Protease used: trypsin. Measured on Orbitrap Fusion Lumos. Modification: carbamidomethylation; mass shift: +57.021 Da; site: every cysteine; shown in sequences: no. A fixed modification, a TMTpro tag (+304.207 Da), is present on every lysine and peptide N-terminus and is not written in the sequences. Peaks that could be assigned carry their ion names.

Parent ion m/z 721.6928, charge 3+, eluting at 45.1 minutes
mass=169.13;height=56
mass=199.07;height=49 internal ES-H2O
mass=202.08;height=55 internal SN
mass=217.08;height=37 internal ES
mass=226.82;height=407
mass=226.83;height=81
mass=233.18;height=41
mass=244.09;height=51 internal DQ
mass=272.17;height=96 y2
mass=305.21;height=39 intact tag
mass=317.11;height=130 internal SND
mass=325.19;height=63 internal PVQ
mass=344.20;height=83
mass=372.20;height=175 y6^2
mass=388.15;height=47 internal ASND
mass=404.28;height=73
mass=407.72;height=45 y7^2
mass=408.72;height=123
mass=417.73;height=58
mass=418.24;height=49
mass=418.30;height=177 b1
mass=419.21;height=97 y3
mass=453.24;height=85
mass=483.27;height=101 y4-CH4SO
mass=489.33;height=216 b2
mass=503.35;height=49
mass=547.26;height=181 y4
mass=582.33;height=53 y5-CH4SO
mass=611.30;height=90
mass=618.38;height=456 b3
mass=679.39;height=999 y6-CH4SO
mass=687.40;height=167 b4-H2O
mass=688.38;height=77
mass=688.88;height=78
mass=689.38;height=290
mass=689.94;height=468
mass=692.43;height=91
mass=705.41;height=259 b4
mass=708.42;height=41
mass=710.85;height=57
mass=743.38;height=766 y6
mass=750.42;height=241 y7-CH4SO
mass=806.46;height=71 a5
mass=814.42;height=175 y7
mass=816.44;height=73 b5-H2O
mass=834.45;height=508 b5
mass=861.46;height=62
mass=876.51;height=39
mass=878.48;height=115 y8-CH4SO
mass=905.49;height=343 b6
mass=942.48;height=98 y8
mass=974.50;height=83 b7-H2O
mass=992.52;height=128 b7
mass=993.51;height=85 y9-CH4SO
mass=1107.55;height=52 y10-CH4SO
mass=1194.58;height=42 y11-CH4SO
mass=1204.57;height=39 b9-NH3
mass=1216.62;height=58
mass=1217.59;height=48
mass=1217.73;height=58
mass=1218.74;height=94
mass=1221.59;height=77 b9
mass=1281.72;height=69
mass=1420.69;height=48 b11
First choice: LAESEASNDQAPVQM[+15.9949]PR (prob. 0.99)
Modified residues: oxidation on M15
Molecular formula: C83[13C]7H148N24[15N]2O33S
Error: -1.5 ppm
Matched intensity: 70%
Observed mass: 2162.057 Da
Stretches of unproven order: N8-D9, P12-V13, P16-R17